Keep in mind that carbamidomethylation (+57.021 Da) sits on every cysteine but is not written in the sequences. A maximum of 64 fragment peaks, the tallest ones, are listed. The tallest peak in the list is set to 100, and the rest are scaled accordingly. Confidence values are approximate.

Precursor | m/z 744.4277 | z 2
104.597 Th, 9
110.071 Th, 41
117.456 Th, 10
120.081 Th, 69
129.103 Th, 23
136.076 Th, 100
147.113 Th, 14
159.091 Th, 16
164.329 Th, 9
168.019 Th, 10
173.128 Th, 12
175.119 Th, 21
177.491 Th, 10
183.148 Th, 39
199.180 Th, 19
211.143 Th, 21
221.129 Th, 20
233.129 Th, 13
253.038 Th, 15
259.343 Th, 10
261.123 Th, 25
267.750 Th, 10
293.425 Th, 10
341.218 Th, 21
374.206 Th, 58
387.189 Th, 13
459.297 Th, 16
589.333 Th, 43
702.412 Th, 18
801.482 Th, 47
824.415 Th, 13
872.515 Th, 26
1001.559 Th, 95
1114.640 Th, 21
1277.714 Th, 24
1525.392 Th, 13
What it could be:
1. LPYIEAVIAETLR | 0.98
Theoretical neutral mass: 1486.8395 Da; Mass error: +0.9 ppm; Bond coverage: 8 of 12; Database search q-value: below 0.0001; Neutral mass: 1486.841 Da; Residues whose order the peaks leave open: L1-P2, A9-L12
Annotation:
136.076  imm. Y
1001.559  y9
374.206  b3
801.482  y7
589.333  y5
183.148  a2
872.515  y8
261.123  PY internal
1277.714  y11
175.119  y1
211.143  b2
1114.640  y10
702.412  y6
233.129  PY-CO internal

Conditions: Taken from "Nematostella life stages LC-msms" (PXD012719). The material is from Nematostella vectensis. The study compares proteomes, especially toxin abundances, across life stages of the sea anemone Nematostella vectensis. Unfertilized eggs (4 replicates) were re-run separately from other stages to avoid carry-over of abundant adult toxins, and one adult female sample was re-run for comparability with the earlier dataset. Proteins were cut into peptides with trypsin. Instrument used: Q Exactive. Fragmentation used: HCD.